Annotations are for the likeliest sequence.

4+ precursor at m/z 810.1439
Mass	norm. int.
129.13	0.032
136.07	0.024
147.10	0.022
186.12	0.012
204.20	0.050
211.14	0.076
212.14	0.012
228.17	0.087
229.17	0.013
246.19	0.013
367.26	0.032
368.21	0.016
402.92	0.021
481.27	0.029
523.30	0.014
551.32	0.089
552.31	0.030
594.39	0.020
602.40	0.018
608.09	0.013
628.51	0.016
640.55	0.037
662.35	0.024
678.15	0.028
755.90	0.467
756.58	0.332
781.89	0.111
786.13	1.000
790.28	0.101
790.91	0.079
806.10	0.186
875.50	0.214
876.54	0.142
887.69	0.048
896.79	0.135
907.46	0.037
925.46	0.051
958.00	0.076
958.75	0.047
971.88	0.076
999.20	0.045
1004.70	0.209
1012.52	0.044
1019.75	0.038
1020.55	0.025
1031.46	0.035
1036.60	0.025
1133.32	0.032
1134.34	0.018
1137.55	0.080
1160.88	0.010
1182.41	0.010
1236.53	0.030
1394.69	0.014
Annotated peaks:
147.10	y1
204.20	y2
367.26	y3
481.27	y4
594.39	y5
875.50	y8
896.79	y25^3
228.17	b2
551.32	b5
402.92	b7^2
678.15	b13^2
640.55	b18^3
958.00	b27^3
129.13	y1-18
1031.46	y10-98
211.14	b2-17
1133.32	b22-98^2
755.90	b22-98^3
925.46	b27-98^3
786.13	precursor-98^4
136.07	imm. Y
552.31	b5+i
876.54	y8+i
Ranking: {"ARPPEPRPPSTPAPPVRDSCSS(+79.97)PPSLNYGK": "60%", "ARPPEPRPPSTPAPPVRDSCS(+79.97)SPPSLNYGK": "15%", "ARPPEPRPPSTPAPPVRDS(+79.97)CSSPPSLNYGK": "10%", "ARPPEPRPPST(+79.97)PAPPVRDSCSSPPSLNYGK": "5%"}
The peaks do not settle the modification site.
Protein's organism: Mus musculus
Measured neutral mass: 3236.546 Da

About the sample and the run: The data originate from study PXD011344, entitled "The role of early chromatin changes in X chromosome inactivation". Source species: Mus musculus. Conditions of this sample: strain: TX1072 female embryonic stem cell line or derived clone; material: embryonic stem cell nuclear extract; extract: anti-FLAG immunoprecipitation, on-bead digest. The peptides come from proteins digested with trypsin. Mass spectrometer Orbitrap Fusion, fragmentation HCD. Low-resolution MS/MS; allow 0.5 m/z on fragment masses.